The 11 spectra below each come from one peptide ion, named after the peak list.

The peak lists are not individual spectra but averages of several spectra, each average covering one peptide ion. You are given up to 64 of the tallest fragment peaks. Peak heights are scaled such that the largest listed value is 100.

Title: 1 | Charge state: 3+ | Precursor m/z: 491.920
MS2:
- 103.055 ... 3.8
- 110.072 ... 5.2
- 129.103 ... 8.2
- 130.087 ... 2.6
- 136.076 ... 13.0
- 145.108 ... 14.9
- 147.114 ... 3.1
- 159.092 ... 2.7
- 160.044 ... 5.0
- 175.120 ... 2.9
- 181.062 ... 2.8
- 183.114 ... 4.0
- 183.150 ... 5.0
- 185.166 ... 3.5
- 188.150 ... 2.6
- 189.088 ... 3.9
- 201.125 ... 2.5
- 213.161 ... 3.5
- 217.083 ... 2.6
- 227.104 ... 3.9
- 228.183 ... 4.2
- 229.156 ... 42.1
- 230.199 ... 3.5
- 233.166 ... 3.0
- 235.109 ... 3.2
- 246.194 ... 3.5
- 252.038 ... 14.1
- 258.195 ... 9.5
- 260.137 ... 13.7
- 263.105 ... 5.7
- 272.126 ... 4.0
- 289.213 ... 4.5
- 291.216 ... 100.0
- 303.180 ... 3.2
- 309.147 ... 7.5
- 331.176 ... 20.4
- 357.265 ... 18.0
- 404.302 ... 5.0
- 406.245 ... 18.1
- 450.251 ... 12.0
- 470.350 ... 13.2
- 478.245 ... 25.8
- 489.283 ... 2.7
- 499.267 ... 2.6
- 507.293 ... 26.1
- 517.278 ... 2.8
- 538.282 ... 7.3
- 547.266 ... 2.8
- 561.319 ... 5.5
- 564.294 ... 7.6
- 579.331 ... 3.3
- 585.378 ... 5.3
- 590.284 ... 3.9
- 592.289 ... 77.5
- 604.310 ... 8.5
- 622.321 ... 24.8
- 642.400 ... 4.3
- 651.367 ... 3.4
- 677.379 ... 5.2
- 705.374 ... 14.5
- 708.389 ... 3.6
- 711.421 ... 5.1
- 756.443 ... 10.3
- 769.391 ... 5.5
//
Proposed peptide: (+144.10)-DAFNLFDTDK(+144.10) [99%]
Explained peaks:
145.108 whole tag
189.088 int. DT-CO
217.083 int. DT
235.109 int. FD-CO
260.137 b1
263.105 int. FD
291.216 y1
303.180 a2
331.176 b2
406.245 y2
450.251 a3
478.245 b3
489.283 y3-H2O
507.293 y3
564.294 a4
592.289 b4
604.310 y4-H2O
622.321 y4
677.379 a5
705.374 b5
769.391 y5

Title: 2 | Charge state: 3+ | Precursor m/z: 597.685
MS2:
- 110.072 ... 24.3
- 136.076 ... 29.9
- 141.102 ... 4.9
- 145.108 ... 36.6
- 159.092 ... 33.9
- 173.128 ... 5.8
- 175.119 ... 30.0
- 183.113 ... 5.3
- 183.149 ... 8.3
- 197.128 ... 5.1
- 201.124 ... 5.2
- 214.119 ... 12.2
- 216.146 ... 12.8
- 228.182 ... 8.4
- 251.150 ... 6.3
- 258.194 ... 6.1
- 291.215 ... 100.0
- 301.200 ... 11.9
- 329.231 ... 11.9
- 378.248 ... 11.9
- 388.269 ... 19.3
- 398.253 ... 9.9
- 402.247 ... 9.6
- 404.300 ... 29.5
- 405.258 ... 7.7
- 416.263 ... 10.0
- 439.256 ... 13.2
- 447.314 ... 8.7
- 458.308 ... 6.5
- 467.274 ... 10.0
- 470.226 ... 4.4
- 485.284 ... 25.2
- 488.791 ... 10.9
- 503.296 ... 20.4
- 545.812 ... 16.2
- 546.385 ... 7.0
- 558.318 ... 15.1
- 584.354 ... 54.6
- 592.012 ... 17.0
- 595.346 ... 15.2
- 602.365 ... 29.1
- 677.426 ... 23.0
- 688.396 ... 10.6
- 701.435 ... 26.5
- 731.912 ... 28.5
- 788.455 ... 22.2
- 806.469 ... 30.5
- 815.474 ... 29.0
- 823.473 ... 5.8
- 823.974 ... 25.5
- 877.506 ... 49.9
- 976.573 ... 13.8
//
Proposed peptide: (+144.10)-AISSVVNVAEMVK(+144.10)R [99%]
Explained peaks:
145.108 whole tag
173.128 int. IS-CO
175.119 y1
183.113 int. IS-H2O
201.124 int. IS
214.119 int. VN
216.146 b1
329.231 b2
388.269 a3
398.253 b3-H2O
416.263 b3
439.256 y6 2+
447.314 y2
485.284 b4-H2O
488.791 y7 2+
503.296 b4
545.812 y8 2+
546.385 y3
584.354 b5-H2O
592.012 parent-NH3 3+
595.346 y9 2+
602.365 b5
677.426 y4
688.396 y11 2+
701.435 b6
731.912 y12 2+
788.455 y13 2+
806.469 y5
815.474 b7
877.506 y6
976.573 y7

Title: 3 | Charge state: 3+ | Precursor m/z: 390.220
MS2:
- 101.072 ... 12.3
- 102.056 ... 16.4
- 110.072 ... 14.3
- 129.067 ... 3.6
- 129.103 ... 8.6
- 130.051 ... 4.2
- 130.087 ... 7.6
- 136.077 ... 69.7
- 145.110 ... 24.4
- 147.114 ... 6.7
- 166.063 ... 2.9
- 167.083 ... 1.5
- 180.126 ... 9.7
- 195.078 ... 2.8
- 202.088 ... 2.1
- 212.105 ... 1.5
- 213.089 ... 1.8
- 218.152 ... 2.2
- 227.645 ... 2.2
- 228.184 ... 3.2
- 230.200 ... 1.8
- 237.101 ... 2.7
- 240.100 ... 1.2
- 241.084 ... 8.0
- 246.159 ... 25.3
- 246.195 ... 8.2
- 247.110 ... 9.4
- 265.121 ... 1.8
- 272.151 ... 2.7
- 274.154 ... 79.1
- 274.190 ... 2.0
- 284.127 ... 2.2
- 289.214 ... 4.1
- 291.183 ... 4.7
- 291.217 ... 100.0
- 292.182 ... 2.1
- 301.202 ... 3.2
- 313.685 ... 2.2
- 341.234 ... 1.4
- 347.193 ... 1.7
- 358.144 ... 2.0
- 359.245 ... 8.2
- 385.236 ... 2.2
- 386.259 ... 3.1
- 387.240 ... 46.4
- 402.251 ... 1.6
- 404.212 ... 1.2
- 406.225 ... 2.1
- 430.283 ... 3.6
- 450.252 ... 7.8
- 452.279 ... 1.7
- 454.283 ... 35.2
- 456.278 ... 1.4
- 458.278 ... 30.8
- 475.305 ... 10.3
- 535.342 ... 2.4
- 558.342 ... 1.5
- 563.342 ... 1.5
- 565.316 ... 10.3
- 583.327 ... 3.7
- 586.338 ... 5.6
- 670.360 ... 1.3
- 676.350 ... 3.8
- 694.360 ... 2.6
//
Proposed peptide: (+144.10)-EIAQEYK(+144.10) [99%]
Explained peaks:
101.072 imm(Q)
102.056 imm(E)
136.077 imm(Y)
145.110 whole tag
227.645 y2 2+
246.159 a1
274.154 b1
274.190 y1-NH3
291.217 y1
347.193 y4-H2O 2+
359.245 a2
387.240 b2
430.283 a3
454.283 y2
458.278 b3
558.342 a4
565.316 y3-H2O
583.327 y3
586.338 b4
694.360 y4-NH3

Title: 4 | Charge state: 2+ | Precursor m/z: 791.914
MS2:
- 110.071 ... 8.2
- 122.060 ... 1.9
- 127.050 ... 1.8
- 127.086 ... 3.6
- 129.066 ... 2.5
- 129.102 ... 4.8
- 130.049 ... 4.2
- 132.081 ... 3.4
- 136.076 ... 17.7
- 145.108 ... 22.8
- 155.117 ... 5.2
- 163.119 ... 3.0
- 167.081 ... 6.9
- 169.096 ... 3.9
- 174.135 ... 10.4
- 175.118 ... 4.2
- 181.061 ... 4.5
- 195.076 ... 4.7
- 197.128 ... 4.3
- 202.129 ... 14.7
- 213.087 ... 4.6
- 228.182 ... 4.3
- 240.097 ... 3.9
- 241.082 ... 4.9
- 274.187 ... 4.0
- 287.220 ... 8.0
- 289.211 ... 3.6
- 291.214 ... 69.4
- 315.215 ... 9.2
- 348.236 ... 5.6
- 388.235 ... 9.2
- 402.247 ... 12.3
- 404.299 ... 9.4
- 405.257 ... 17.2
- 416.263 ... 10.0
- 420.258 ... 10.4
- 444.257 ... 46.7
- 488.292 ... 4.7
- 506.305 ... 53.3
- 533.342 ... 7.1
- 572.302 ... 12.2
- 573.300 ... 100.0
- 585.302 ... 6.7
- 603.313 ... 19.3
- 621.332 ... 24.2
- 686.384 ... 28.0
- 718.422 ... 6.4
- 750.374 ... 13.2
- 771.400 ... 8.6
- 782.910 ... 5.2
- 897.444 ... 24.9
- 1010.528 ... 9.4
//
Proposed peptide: (+144.10)-GIEEIFEDTNK(+144.10) [99%]
Explained peaks:
145.108 whole tag
174.135 a1
202.129 b1
274.187 y1-NH3
287.220 a2
291.214 y1
315.215 b2
388.235 y2-NH3
405.257 y2
416.263 a3
444.257 b3
488.292 y3-H2O
506.305 y3
573.300 b4
603.313 y4-H2O
621.332 y4
686.384 b5
750.374 y5
782.910 parent-H2O 2+
897.444 y6
1010.528 y7

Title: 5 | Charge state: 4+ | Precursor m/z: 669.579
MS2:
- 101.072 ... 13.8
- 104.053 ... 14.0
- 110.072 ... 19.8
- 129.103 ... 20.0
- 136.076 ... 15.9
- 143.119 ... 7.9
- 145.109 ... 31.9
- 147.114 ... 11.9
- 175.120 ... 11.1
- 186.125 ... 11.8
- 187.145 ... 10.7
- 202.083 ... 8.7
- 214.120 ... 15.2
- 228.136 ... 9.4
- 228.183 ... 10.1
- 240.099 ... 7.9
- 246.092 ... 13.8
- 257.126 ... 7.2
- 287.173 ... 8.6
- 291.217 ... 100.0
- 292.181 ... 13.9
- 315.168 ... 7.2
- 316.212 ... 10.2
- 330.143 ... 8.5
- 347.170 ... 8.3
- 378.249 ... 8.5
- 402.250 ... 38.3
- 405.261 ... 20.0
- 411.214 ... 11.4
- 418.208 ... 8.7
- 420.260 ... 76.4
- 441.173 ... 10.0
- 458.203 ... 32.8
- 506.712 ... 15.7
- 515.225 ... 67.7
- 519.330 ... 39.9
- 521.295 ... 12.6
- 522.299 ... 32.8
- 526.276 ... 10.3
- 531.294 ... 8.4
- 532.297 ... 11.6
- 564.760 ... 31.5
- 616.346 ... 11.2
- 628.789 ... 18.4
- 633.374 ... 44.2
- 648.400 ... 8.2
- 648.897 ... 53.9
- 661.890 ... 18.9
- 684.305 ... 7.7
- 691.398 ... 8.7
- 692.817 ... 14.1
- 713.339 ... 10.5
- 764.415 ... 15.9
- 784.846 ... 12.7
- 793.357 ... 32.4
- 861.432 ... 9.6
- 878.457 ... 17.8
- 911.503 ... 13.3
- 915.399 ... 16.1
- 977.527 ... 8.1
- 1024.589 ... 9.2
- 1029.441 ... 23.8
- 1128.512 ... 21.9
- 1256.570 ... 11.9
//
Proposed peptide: (+144.10)-EHTSNSDNVQQSGGIVNMNVEK(+144.10) [99%]
Explained peaks:
101.072 imm(Q)
104.053 imm(M)
110.072 imm(H)
145.109 whole tag
186.125 int. NV-CO
202.083 int. SN
214.120 int. NV
228.136 int. VQ
246.092 int. NM
257.126 int. QQ
291.217 y1
315.168 int. SGGI
330.143 int. QSGG
402.250 y2-H2O
411.214 b2
420.260 y2
458.203 b7 2+
506.712 b8-NH3 2+
515.225 b8 2+
519.330 y3
564.760 b9 2+
616.346 y4-NH3
628.789 b10 2+
633.374 y4
684.305 b11-NH3 2+
692.817 b11 2+
713.339 b5
764.415 y5
784.846 b14-NH3 2+
793.357 b14 2+
861.432 y6-NH3
878.457 y6
915.399 b7
977.527 y7
1029.441 b8
1128.512 b9
1256.570 b10

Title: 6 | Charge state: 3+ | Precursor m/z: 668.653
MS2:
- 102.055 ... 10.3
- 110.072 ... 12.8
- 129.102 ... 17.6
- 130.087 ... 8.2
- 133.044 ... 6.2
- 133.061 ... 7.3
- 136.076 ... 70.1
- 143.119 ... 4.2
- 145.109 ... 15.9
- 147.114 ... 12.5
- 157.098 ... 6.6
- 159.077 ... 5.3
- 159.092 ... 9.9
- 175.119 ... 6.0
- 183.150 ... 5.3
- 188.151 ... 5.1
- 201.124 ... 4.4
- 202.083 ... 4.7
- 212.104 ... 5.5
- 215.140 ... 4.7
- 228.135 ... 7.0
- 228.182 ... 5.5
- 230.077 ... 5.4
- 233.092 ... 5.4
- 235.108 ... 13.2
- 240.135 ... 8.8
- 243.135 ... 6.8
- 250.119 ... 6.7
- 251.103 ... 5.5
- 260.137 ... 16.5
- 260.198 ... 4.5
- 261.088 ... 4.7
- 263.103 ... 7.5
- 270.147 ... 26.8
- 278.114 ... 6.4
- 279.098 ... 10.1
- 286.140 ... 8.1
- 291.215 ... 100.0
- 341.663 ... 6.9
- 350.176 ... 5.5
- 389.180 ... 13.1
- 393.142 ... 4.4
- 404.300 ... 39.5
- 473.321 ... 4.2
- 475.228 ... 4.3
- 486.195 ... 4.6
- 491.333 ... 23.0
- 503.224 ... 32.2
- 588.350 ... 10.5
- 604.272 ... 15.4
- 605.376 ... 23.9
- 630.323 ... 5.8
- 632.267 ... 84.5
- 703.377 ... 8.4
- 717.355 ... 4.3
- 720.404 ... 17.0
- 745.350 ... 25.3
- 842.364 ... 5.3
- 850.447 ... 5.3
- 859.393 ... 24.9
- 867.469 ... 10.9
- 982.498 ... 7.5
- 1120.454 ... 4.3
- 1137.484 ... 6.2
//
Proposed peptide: (+144.10)-DENELNYDFDNSLK(+144.10) [99%]
Explained peaks:
102.055 imm(E)
136.076 imm(Y)
145.109 whole tag
201.124 int. SL
202.083 int. NS
215.140 int. EL-CO
228.135 int. LN
230.077 int. DN
235.108 int. DF-CO
243.135 int. EL
250.119 int. NY-CO
251.103 int. YD-CO
260.137 b1
263.103 int. DF
278.114 int. NY
279.098 int. YD
291.215 y1
389.180 b2
393.142 int. NYD
404.300 y2
473.321 y3-H2O
475.228 a3
486.195 b3-NH3
491.333 y3
503.224 b3
588.350 y4-NH3
604.272 a4
605.376 y4
632.267 b4
703.377 y5-NH3
717.355 a5
720.404 y5
745.350 b5
842.364 b6-NH3
850.447 y6-NH3
859.393 b6
867.469 y6
982.498 y7
1120.454 b8-NH3
1137.484 b8

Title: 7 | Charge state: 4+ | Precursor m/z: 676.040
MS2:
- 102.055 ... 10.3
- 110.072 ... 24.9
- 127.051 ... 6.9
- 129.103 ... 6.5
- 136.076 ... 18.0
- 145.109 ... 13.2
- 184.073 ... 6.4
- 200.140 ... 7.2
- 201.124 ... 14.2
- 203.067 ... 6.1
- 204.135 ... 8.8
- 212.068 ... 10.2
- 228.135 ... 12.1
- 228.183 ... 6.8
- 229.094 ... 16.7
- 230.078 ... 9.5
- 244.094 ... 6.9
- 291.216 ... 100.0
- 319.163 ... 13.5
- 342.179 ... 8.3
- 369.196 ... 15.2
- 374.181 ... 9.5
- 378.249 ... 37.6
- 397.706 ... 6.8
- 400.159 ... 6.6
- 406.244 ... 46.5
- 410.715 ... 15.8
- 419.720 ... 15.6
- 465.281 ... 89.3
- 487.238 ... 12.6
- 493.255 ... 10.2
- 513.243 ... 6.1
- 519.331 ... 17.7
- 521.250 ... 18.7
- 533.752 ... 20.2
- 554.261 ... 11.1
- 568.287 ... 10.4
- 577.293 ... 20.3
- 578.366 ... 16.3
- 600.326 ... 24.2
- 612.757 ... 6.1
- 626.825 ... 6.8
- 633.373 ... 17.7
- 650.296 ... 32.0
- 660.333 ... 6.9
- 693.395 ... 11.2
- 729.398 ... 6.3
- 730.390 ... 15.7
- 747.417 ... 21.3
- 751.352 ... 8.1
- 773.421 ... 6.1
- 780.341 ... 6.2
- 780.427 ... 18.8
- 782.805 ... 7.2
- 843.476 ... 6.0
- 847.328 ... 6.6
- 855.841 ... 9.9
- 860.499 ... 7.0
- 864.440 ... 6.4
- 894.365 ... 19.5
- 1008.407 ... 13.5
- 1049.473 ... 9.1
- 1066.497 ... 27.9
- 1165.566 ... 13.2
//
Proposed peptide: (+144.10)-DNFEEDNFS(+79.97)QDNELSDISSK(+144.10) [98%]
Explained peaks:
102.055 imm(E)
145.109 whole tag
291.216 y1
374.181 b2
378.249 y2
465.281 y3
493.255 a3
521.250 b3
578.366 y4
650.296 b4
693.395 y5
780.427 y6
894.365 b6
1008.407 b7

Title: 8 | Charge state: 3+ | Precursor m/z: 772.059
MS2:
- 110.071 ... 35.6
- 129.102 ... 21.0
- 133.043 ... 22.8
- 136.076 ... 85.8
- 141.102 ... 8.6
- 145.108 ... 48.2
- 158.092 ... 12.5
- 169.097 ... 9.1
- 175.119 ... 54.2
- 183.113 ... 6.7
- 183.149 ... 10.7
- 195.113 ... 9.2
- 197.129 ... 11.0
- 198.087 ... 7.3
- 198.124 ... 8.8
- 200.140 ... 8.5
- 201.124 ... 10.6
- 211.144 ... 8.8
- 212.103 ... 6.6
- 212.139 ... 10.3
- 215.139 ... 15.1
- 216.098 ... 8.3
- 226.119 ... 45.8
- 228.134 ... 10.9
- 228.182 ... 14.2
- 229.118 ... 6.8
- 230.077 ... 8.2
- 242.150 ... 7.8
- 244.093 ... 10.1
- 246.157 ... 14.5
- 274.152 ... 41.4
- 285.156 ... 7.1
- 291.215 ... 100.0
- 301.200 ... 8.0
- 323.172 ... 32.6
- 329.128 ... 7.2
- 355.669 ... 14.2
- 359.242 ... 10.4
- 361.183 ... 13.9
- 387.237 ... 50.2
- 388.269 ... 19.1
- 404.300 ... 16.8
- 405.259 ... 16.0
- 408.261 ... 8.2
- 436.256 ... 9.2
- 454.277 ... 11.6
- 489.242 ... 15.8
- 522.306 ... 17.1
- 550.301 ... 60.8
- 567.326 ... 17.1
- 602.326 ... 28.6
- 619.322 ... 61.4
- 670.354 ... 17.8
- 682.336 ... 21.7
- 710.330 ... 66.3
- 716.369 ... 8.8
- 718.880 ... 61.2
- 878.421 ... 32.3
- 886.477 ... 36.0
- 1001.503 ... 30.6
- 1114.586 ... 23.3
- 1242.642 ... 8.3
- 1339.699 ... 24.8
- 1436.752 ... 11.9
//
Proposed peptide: (+144.10)-EIYC(+57.02)PAPPQIDNGIIQGER [99%]
Explained peaks:
133.043 imm(C(cam))
136.076 imm(Y)
141.102 int. PA-CO
145.108 whole tag
158.092 y1-NH3
169.097 int. PA
175.119 y1
195.113 int. PP
198.124 int. PQ-CO
201.124 int. ID-CO
226.119 int. PQ
229.118 int. ID
230.077 int. DN
242.150 int. QI
246.157 a1
274.152 b1
285.156 int. NGI
323.172 int. PPQ
329.128 int. C(+57.02)PA
359.242 a2
361.183 y3
387.237 b2
436.256 int. PPQI
489.242 y4
522.306 a3
550.301 b3
602.326 y5
670.354 y12 2+
682.336 a4
710.330 b4
718.880 y13 2+
878.421 b6
886.477 y8
1001.503 y9
1114.586 y10
1242.642 y11
1339.699 y12
1436.752 y13

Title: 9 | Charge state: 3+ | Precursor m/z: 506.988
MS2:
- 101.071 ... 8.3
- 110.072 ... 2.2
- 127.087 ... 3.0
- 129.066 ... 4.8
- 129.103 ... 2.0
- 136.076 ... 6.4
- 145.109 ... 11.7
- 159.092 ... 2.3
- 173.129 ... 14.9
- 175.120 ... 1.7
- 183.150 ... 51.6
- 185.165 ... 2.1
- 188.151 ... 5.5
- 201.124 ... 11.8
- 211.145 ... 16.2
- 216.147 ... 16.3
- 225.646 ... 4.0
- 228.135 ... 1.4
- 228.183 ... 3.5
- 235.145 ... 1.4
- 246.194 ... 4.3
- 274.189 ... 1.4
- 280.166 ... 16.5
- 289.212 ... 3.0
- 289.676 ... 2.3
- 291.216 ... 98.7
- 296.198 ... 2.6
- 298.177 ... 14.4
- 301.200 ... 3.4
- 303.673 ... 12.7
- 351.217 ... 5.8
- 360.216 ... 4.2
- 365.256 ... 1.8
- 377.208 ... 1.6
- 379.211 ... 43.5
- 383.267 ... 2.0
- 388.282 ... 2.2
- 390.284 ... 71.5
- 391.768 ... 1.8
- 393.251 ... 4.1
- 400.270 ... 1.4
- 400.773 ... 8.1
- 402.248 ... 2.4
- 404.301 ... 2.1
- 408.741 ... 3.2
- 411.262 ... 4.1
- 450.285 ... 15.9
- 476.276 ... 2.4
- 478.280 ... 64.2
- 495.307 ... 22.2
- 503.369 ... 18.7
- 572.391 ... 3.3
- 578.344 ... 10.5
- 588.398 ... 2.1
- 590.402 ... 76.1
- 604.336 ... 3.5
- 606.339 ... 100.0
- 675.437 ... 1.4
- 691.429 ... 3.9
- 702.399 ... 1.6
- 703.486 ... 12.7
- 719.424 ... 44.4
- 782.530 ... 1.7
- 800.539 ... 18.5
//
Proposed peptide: (+144.10)-AYVQLPISLVK(+144.10) [99%]
Explained peaks:
101.071 imm(Q)
136.076 imm(Y)
145.109 whole tag
173.129 int. IS-CO
183.150 int. LP-CO
188.151 a1
201.124 int. IS
211.145 int. LP
216.147 b1
228.135 int. VQ
274.189 y1-NH3
280.166 int. PIS-H2O
291.216 y1
298.177 int. PIS
351.217 a2
379.211 b2
390.284 y2
391.768 y6-H2O 2+
400.773 y6 2+
411.262 int. LPIS
450.285 a3
478.280 b3
503.369 y3
572.391 y4-H2O
578.344 a4
590.402 y4
606.339 b4
691.429 a5
702.399 b5-NH3
703.486 y5
719.424 b5
782.530 y6-H2O
800.539 y6

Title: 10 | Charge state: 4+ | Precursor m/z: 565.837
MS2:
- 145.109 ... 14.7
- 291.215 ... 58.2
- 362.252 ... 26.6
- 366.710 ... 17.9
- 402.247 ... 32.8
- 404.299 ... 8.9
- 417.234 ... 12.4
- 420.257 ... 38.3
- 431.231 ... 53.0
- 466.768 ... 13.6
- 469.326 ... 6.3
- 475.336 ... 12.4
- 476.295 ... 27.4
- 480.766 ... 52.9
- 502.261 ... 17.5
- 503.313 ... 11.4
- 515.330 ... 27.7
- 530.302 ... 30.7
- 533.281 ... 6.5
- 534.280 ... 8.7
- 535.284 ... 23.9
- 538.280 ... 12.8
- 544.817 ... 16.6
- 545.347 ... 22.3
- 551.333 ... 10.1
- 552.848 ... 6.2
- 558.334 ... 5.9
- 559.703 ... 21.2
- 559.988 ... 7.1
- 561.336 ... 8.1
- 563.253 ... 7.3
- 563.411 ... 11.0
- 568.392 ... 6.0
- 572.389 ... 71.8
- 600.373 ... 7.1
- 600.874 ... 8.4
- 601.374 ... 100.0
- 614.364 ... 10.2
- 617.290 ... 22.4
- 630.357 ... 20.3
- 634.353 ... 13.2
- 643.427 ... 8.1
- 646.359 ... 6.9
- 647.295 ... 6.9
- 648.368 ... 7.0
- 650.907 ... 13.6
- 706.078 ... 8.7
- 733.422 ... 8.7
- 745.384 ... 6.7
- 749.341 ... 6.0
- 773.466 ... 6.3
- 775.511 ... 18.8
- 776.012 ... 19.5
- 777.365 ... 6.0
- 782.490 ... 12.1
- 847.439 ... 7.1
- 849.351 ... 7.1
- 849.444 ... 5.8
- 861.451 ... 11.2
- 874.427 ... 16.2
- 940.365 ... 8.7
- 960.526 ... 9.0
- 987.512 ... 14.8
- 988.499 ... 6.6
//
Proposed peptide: (+144.10)-EK(+144.10)GEEVVPVK(+144.10)VVDEK(+144.10) [99%]
Explained peaks:
145.109 whole tag
291.215 y1
366.710 b4 2+
402.247 y2-H2O
420.257 y2
431.231 b5 2+
469.326 int. PVK(+144.10)
480.766 b6 2+
503.313 y6 2+
530.302 b7 2+
535.284 y3
552.848 y7 2+
561.336 parent-H2O 4+
568.392 int. VPVK(+144.10)
601.374 y8 2+
614.364 b13 3+
634.353 y4
650.907 y9 2+
733.422 y5
782.490 int. PVK(+144.10)VVD
861.451 b5
960.526 b6

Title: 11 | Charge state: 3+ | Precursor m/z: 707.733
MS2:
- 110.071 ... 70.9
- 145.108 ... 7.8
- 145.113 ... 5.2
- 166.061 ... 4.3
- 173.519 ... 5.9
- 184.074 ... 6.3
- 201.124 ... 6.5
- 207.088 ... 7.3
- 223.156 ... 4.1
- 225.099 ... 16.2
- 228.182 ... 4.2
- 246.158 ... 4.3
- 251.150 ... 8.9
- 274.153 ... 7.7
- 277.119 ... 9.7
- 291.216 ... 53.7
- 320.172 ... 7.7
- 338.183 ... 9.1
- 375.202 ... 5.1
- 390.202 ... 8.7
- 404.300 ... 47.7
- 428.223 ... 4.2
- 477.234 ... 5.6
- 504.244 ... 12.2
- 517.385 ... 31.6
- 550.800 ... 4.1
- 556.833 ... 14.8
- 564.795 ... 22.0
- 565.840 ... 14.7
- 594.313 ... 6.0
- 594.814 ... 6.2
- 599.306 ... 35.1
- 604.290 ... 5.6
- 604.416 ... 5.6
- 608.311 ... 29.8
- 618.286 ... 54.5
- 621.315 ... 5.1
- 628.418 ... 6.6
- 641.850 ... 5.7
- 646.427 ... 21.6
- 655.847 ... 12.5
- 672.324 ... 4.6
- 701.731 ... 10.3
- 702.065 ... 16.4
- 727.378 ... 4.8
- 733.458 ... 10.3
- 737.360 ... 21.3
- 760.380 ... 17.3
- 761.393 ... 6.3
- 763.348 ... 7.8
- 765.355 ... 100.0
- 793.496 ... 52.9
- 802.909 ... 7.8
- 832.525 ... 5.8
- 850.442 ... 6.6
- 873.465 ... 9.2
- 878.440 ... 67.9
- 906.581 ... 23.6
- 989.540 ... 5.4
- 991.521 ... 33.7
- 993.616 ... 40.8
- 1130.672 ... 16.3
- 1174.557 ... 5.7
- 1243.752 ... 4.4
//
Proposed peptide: (+144.10)-ETENFIIHSIFELLK(+144.10) [99%]
Explained peaks:
110.071 imm(H)
145.108 whole tag
201.124 int. SI
207.088 int. HS-H2O
223.156 int. IH-CO
225.099 int. HS
246.158 a1
251.150 int. IH
274.153 b1
277.119 int. FE
291.216 y1
320.172 int. IHS-H2O
338.183 int. IHS
375.202 b2
390.202 int. IFE
404.300 y2
477.234 int. SIFE
504.244 b3
517.385 y3
556.833 y8-H2O 2+
564.795 b8 2+
565.840 y8 2+
599.306 b9-H2O 2+
608.311 b9 2+
618.286 b4
628.418 y4-H2O
646.427 y4
655.847 b10-H2O 2+
701.731 parent-H2O 3+
702.065 parent-NH3 3+
737.360 a5
765.355 b5
793.496 y5
802.909 b12 2+
850.442 b13-H2O 2+
878.440 b6
906.581 y6
991.521 b7
993.616 y7
1130.672 y8
1243.752 y9

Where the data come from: Organism: Plasmodium falciparum. Fragmentation was done with HCD.